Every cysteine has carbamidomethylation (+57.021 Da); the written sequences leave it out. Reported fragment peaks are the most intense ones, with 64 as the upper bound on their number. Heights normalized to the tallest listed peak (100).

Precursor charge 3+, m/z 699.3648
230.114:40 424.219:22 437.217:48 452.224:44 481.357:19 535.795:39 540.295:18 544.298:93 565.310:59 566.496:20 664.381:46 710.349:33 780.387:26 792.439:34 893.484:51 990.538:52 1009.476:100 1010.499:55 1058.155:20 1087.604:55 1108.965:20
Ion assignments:
* 452.224 = y3
* 565.310 = y4
* 664.381 = y5
* 792.439 = y6
* 893.484 = y7
* 990.538 = y8
* 544.298 = y9++
* 230.114 = b2
* 710.349 = b6
* 424.219 = internal-PPTQ
* 437.217 = internal-HLAD
Candidate peptides:
#1 TQETIHLADPPTQVLYNR, very strong
Modifications: none
Elemental formula: C92H146N26O30
Precursor error: +1.3 ppm
Intensity explained: 58%
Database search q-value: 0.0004
Protein: Eukaryotic translation initiation factor 3 subunit C (BV898_08958, A0A1W0WP79)
Species: Hypsibius exemplaris
Measured neutral mass: 2095.073 Da

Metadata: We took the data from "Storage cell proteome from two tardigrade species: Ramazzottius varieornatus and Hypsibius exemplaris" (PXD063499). The study covers Ramazzottius varieornatus and Hypsibius exemplaris. Experimental condition: material: storage cells; treatment: starved 48 h. Cleavage enzyme: trypsin. Fragmentation: HCD; instrument: Orbitrap Exploris 480.